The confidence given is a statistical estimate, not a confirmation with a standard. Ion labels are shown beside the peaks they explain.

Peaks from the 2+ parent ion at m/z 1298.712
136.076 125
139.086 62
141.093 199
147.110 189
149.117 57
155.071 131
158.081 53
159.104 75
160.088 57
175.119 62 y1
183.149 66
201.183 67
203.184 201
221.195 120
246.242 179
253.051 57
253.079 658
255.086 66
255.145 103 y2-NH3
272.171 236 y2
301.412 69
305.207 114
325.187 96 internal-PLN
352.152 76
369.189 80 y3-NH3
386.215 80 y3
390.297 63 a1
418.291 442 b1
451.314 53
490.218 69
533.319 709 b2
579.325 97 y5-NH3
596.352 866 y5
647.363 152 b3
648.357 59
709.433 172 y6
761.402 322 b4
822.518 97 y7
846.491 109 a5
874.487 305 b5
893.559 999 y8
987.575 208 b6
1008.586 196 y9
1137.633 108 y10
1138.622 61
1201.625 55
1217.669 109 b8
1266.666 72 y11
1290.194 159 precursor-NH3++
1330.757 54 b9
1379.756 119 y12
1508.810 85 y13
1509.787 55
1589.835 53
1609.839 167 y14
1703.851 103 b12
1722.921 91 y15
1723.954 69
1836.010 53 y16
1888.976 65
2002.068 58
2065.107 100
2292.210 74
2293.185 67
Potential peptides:
1) [iTRAQ8plex]-LDNNLLTELEEN[Deamidated]AIIPLNPR [0.99]
Modified residues: an iTRAQ 8-plex tag on the N-terminus and deamidation on N12; Bonds covered: 18 of 19; Observed mass: 2595.409 Da; Order taken from the database: P16-L17

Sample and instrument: Species: Penaeus vannamei. The sample: material: hepatopancreas; treatment: white spot syndrome virus infection; time: 12 h post infection. Proteolysis was carried out with trypsin. The mass spectrometer was Q Exactive HF.